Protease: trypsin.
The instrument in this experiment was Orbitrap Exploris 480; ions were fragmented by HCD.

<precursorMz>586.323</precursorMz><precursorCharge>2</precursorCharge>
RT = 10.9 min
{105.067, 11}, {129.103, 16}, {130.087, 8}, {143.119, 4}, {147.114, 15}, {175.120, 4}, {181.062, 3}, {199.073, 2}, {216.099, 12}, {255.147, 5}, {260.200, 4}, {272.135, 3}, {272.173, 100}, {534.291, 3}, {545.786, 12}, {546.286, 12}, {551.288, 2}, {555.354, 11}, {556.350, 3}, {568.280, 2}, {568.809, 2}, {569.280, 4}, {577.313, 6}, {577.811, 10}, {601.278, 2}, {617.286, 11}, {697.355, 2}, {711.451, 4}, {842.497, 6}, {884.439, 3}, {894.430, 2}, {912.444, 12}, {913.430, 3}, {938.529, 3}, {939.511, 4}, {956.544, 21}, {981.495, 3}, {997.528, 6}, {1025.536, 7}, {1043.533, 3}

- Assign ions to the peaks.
  129.103 y1-H2O
130.087 y1-NH3
147.114 y1
199.073 b2-NH3
216.099 b2
260.200 y2
534.291 y9-NH3²⁺
555.354 y5
577.313 precursor-H2O²⁺
577.811 precursor-NH3²⁺
617.286 b5
711.451 y6
842.497 y7
894.430 b8-H2O
912.444 b8
938.529 y8-H2O
939.511 y8-NH3
956.544 y8
997.528 a9
1025.536 b9

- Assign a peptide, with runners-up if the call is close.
  SQNMRPPTLK - 99%

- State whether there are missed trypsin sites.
  No site was missed.

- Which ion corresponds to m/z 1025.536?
  That peak, m/z 1025.536, is b9: the first 9 residues (SQNMRPPTL), charge 1+.